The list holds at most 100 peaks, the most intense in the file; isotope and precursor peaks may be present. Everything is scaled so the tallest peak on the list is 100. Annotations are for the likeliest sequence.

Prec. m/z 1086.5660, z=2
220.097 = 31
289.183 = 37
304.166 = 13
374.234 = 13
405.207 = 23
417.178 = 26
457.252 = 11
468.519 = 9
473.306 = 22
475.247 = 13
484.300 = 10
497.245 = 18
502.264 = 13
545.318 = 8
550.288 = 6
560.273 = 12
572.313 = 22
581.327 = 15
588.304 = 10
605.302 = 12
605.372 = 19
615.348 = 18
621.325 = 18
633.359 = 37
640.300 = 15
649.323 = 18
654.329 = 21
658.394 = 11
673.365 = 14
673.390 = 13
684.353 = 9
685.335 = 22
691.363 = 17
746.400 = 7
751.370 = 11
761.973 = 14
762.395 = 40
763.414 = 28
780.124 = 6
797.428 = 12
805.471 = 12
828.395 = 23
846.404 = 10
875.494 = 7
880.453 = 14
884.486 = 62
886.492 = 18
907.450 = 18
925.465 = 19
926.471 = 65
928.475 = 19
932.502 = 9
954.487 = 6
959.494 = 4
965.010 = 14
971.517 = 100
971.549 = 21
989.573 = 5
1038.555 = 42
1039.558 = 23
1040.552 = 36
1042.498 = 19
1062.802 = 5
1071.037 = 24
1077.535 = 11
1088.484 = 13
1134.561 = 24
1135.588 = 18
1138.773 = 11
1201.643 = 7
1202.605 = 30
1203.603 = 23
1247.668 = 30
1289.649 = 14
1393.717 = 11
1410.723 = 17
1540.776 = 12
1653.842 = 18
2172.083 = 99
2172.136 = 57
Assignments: y3 at 289.183, y5 at 473.306, y7 at 658.394, y9 at 884.486, y10 at 971.517, y11 at 1134.561, y12 at 1247.668, y13 at 1410.723, b6 at 633.359, b7 at 762.395, b8 at 925.465, b9 at 1038.555, y10-NH3 at 954.487, y13-NH3 at 1393.717, b5-H2O at 502.264, b6-H2O at 615.348, b8-H2O at 907.450, b9 isotope at 1039.558
First choice: LATAYLEYLYSPEGQAIAAK
Assignment confidence: highly likely
Modified residues: none
Molecular formula: C101H154N22O31
Intensity explained: 32%
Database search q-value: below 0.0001
Protein: Sulfate ABC transporter, sulfate-binding protein (BruAb1_0104, Q57FR4)
Taxon: Brucella abortus
Stretches of unproven order: L1-L6, P12-E13, G14-Q15, A16-I17, A18-K20

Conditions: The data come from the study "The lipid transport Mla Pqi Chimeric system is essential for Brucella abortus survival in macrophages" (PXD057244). The biological source of the sample is Brucella abortus. Recorded for this sample: material: cell lysate; extract: Strep-tag affinity pull-down of MpcA (MagStrep XT beads). Peptides were generated by digestion with trypsin. Instrument = timsTOF Pro.